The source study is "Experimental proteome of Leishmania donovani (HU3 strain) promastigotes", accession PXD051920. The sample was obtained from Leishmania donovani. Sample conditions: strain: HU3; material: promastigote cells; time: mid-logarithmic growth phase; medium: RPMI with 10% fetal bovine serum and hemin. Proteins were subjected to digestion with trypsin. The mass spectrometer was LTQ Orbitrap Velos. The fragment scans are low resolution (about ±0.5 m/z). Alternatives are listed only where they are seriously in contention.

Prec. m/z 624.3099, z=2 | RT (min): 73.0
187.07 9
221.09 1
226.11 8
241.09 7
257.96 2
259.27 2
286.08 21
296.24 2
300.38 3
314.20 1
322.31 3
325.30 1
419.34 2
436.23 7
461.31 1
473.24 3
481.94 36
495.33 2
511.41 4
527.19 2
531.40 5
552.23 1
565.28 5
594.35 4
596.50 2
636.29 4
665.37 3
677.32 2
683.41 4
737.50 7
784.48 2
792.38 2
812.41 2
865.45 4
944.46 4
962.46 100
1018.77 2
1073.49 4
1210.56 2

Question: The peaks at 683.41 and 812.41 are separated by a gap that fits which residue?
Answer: The gap amounts to 129.00; the matching residue is glutamate (E) at residue mass 129.04.

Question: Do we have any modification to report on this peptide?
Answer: None.

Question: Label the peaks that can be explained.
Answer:
322.31  y2 +FR
436.23  y3 +N
565.28  y4 +E
636.29  y5 +A
737.50  y6 +T
865.45  y7 +Q
962.46  y8 +P
481.94  y8(2+)
531.40  y9(2+) +V
187.07  b2 +DA
286.08  b3 +V
511.41  b5 +PQ
683.41  b7 +TA
812.41  b8 +E
1073.49  b10 +NF
944.46  y8-18
594.35  b6-18
665.37  b7-18

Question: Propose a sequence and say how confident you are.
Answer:
  DAVPQTAENFR (99%)

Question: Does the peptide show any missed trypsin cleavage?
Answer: There are none.

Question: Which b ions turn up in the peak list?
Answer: b2, b3, b5, b7, b8 and b10.

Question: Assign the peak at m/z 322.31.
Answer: m/z 322.31, ion y2, the last 2 residues (FR), charge 1+.